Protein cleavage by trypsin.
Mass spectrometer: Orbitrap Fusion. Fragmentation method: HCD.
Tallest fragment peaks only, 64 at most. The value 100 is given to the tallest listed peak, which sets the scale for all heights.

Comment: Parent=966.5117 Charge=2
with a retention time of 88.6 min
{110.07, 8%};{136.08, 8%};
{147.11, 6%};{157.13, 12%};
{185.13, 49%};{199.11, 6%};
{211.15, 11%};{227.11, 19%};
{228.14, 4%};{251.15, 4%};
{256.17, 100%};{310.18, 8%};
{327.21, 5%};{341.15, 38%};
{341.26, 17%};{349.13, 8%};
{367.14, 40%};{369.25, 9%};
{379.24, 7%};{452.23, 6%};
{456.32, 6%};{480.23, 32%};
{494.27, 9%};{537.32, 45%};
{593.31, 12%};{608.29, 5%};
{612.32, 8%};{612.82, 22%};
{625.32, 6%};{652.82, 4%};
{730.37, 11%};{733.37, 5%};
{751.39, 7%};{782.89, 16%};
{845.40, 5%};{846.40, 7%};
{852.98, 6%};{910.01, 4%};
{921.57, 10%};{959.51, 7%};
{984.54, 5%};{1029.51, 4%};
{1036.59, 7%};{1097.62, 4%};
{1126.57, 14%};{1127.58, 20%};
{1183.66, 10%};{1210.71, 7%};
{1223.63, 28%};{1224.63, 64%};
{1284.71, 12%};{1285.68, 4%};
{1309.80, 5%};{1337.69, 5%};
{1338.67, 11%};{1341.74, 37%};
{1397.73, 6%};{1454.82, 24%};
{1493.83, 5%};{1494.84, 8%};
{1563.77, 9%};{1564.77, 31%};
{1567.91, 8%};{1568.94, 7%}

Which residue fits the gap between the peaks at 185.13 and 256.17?
Gap 71.04: alanine (A), residue mass 71.04.

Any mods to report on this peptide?
Negative.

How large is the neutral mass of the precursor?
Neutral mass = 2 × (m/z − 1.00728) = 1931.009 Da.

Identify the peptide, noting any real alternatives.
1. LAALPENPPAIDWAYYK (very high, 99%)

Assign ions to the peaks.
136.08  imm(Y)
147.11  y1
157.13  a2
185.13  b2
256.17  b3
310.18  y2
341.15  int(PEN)
341.26  a4
369.25  b4
379.24  int(PPAI)
494.27  int(PPAID)
612.32  y10++
730.37  y5
845.40  y6
1029.51  y8
1126.57  y9
1223.63  y10
1563.77  y13

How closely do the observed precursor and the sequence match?
m/z calculated: 966.4987. Resulting error: +13.4 ppm.

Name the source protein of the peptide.
ATP synthase peripheral stalk subunit d, mitochondrial (ATP5PD, O75947), residues 42 to 58.